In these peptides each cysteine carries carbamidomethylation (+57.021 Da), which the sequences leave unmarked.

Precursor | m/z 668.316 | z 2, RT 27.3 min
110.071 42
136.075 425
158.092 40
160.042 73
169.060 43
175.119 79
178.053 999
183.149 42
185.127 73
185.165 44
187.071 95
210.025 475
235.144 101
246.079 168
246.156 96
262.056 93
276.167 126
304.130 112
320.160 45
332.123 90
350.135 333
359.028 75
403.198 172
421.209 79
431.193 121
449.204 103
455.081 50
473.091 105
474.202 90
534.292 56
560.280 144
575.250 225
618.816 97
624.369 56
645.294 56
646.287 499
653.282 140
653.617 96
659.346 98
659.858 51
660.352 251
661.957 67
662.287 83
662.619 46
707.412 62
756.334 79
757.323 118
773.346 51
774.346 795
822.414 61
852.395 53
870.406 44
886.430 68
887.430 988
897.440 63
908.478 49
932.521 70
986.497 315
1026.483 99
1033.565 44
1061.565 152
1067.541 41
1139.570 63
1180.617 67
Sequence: EGYVLQATCER(+10) (very strong)
Modifications: a heavy SILAC label on R11
Formula: C49[13C]6H88N12[15N]4O20S
Theoretical neutral mass: 1334.6164 Da
Share of listed intensity explained: 47%
Cleavages seen: 8 of 10
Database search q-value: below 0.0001
From protein: Myosin phosphatase Rho-interacting protein (MPRIP, Q6WCQ1)
Location: 716-726
Precursor neutral mass: 1334.617 Da
Stretches of unproven order: E1-G2, C9-E10
Annotated peaks:
ion	m/z
y1+	185.127
y3+	474.202
y4+	575.250
y5+	646.287
y6+	774.346
y7+	887.430
y8+	986.497
b2+	187.071
b3+	350.135
b4+	449.204
y6-H2O+	756.334
y6-NH3+	757.323
y7-NH3+	870.406
b2-H2O+	169.060
b3-H2O+	332.123
b4-H2O+	431.193
a4+	421.209
GYV internal	320.160
Y immonium	136.075

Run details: The sample was sourced from Homo sapiens. The sample: strain: PC-3; material: cells; extract: streptavidin pull-down of APEX-biotinylated proteins; silac mix: light empty-vector APEX control and heavy APEX-G3BP1. Proteolysis: trypsin. Instrument: Orbitrap Fusion Lumos (fragmentation by HCD).